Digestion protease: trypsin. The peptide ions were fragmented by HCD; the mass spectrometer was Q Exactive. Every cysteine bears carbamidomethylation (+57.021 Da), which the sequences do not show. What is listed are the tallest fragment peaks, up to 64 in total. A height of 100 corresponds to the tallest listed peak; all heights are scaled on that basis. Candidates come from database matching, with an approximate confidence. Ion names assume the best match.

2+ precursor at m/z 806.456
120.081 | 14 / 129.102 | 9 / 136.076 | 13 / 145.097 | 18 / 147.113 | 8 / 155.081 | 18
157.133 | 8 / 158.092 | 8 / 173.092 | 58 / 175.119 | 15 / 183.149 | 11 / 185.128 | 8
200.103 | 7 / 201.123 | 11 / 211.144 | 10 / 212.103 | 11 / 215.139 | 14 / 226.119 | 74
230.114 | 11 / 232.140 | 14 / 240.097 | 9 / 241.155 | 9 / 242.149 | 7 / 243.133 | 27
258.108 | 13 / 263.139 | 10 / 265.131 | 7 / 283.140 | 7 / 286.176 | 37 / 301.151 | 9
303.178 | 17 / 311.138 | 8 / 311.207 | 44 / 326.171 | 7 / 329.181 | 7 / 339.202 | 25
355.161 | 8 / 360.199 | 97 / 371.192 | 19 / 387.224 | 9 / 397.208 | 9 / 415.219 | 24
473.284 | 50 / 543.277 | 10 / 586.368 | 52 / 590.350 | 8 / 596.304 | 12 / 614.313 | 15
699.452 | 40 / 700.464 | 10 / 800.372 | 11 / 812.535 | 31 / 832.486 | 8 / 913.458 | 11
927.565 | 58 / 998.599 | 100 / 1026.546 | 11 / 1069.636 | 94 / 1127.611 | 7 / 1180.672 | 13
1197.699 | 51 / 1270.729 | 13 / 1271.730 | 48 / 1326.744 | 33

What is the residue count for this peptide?
It contains 16 residues.

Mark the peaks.
y10 = 998.599 | y4 = 360.199 | y11 = 1069.636 | b2 = 173.092 | y9 = 927.565 | y6 = 586.368 | y12 = 1197.699 | y5 = 473.284 | y7 = 699.452 | b3 = 286.176 | y13 = 1326.744 | y8 = 812.535 | int(LE) = 243.133 | b4 = 415.219 | int(LEQ) = 371.192 | b2-H2O = 155.081 | a2 = 145.097 | y3 = 303.178 | y1 = 175.119 | b6 = 614.313 | y2 = 232.140 | int(LE-CO) = 215.139 | y12-NH3 = 1180.672 | int(EQ) = 258.108 | b6-H2O = 596.304 | int(EQ-CO) = 230.114 | b9 = 913.458 | b10 = 1026.546 | b8 = 800.372 | b5 = 543.277 | b4-H2O = 397.208 | int(EQ-H2O) = 240.097 | a4 = 387.224 | y1-NH3 = 158.092 | y12-H2O++ = 590.350 | int(AL) = 185.128 | int(AL-CO) = 157.133 | int(IGA) = 242.149 | int(QA) = 200.103

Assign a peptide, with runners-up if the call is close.
#1 TALEQAADLLLIGAGR [secure]

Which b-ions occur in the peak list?
b2, b3, b4, b5, b6, b8, b9 and b10.

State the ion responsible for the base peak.
The ion y10 accounts for m/z 998.599: the last 10 residues (ADLLLIGAGR), charge 1+.

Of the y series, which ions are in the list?
y1, y2, y3, y4, y5, y6, y7, y8, y9, y10, y11, y12 and y13.